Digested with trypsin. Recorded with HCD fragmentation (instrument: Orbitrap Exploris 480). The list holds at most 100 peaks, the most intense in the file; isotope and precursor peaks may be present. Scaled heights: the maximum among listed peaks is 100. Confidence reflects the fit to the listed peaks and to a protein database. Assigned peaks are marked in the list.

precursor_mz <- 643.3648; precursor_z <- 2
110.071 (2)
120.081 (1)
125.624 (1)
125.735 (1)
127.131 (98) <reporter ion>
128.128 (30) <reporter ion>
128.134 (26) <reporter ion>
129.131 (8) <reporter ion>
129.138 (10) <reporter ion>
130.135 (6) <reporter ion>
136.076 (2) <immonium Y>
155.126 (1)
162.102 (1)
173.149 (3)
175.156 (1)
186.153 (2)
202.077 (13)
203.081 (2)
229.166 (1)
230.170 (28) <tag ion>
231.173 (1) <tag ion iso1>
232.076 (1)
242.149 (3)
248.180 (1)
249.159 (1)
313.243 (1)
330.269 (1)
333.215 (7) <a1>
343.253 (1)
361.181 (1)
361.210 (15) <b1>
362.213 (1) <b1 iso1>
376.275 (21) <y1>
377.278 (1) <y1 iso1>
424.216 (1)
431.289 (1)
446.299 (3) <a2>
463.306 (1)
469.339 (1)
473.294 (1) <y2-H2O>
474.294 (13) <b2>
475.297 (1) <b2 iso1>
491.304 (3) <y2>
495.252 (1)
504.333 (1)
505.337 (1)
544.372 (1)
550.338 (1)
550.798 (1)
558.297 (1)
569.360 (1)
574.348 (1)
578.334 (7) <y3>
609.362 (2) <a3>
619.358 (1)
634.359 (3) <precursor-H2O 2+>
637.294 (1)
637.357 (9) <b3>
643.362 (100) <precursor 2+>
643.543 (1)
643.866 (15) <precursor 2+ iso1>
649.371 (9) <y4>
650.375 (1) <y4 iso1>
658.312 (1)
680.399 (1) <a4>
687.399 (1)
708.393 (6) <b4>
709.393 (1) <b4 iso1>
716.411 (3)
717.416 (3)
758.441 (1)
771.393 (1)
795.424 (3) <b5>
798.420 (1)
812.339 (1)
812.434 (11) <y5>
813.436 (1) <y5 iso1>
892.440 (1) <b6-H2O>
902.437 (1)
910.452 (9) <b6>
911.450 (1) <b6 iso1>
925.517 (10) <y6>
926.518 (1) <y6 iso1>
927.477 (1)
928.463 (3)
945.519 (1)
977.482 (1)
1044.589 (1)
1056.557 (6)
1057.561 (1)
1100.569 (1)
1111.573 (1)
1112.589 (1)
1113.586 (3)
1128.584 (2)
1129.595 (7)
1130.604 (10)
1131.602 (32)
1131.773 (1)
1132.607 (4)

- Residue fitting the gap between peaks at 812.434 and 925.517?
  The two peaks differ by 113.083; this matches leucine or isoleucine (L/I), residue mass 113.084.

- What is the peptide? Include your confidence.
  1) (tmt)-MLYASDK(tmt) 0.99

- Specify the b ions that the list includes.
  b1, b2, b3, b4, b5 and b6.

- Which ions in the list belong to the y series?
  y1, y2, y3, y4, y5 and y6.

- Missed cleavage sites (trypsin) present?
  Zero.